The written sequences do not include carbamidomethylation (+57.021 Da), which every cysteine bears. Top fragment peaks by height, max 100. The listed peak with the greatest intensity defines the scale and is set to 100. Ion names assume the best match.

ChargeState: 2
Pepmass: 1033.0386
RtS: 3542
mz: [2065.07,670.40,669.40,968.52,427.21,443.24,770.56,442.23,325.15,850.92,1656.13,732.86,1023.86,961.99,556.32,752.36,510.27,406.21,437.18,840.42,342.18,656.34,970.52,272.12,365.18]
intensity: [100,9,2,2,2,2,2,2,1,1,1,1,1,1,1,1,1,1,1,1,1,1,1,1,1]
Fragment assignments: y5 = 443.24, y6 = 556.32, y7 = 669.40, y19++ = 961.99, b4 = 342.18, b9 = 840.42, b10 = 968.52, b4-NH3 = 325.15, b8-NH3 = 752.36, p = 2065.07
Match: AAAQELANAKEPSDLIGPGGR, 90%
Modified residues: none
Molecular formula: C87H145N27O31
Monoisotopic mass: 2064.0600 Da
Matched intensity: 81%
Cleavages seen: 7 of 20
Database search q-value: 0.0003
Neutral mass: 2064.063 Da

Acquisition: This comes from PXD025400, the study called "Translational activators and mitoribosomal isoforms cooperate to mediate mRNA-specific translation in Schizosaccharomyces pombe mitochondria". The analysed material came from Schizosaccharomyces pombe 927. The sample: material: mitochondria; extract: anti-cMyc immunoprecipitate. Digestion protease: trypsin. Instrument for these spectra: timsTOF Pro.